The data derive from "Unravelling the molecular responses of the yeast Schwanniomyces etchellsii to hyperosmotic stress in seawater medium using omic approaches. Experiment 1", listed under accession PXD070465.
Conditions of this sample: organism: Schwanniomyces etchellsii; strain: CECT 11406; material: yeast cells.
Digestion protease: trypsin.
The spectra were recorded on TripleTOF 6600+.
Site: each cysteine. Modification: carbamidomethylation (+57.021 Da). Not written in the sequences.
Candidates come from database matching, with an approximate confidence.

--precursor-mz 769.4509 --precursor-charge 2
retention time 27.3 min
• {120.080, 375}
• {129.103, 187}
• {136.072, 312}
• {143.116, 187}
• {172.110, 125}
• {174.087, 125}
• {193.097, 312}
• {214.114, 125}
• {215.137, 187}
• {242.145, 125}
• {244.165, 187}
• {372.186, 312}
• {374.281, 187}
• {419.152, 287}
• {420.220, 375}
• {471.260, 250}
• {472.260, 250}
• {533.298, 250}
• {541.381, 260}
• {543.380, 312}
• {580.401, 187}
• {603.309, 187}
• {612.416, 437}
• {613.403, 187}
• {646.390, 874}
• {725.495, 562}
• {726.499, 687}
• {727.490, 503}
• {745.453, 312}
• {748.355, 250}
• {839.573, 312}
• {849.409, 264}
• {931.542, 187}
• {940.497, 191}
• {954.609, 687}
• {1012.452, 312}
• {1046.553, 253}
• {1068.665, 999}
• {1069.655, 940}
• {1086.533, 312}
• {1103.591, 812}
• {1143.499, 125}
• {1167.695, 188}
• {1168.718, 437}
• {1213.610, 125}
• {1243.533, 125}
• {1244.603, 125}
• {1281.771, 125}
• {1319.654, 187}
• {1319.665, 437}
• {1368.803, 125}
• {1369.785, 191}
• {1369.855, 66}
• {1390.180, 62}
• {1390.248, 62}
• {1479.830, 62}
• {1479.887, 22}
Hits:
- AVSNVNDIIAPALIK - 90%
PTMs: none | Molecular formula: C69H120N18O21 | Share of listed intensity explained: 13% | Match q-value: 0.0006 | Observed mass: 1536.887 Da | Residues whose order the peaks leave open: A1-N4, N6-I8, P11-K15
Fragment ions: 129.10 -> y1-H2O, 143.12 -> a2, 372.19 -> b4, 471.26 -> b5, 541.38 -> y5, 612.42 -> y6, 725.50 -> y7